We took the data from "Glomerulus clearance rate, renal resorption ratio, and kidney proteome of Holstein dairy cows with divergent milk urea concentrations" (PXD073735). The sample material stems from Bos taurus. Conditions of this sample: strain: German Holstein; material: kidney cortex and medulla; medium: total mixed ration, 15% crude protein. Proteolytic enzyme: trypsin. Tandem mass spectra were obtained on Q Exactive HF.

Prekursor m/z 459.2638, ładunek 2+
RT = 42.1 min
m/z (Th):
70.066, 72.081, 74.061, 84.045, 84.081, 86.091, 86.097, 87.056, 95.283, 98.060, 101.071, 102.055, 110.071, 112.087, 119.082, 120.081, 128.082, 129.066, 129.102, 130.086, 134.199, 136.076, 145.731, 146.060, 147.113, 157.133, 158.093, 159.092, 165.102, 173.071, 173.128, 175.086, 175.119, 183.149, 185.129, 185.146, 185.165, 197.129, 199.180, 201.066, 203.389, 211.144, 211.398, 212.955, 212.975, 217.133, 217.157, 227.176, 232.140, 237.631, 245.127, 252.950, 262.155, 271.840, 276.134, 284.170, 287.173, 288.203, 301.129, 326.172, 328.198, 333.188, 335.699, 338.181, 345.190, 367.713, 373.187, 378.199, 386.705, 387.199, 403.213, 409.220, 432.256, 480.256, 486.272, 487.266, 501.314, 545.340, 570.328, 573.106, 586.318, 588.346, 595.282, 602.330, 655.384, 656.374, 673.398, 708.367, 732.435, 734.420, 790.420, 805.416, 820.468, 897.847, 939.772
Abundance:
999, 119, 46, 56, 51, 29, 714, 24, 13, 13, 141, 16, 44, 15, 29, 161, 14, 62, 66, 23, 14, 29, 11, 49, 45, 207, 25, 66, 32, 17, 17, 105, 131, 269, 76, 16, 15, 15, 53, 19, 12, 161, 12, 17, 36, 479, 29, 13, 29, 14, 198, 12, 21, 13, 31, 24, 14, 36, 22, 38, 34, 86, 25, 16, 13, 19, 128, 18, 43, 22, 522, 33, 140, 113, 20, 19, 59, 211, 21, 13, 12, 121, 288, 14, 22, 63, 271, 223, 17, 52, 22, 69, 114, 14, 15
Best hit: PFQLVTGR
How sure: highly likely
Next best: QFPLEKR, less likely
The evidence is split between these peptides.
PTMs: none
Monoisotopic mass: 916.5131 Da
Mass error: -0.0 ppm
Share of listed intensity explained: 54%
Labelled peaks under the best match: 175.12 (y1 +R), 232.14 (y2 +G), 333.19 (y3 +T), 432.26 (y4 +V), 545.34 (y5 +L), 673.40 (y6 +Q), 820.47 (y7 +F), 245.13 (b2 +PF), 373.19 (b3 +Q), 486.27 (b4 +L), 158.09 (y1-NH3), 655.38 (y6-H2O), 656.37 (y6-NH3), 328.20 (y6-H2O++), 217.13 (a2), 345.19 (a3), 276.13 (FQ internal), 70.07 (Imm-P), 72.08 (Imm-V), 74.06 (Imm-T), 84.05 (Imm-Q-NH3), 86.10 (Imm-L/I), 101.07 (Imm-Q), 112.09 (Imm-R-NH3), 120.08 (Imm-F)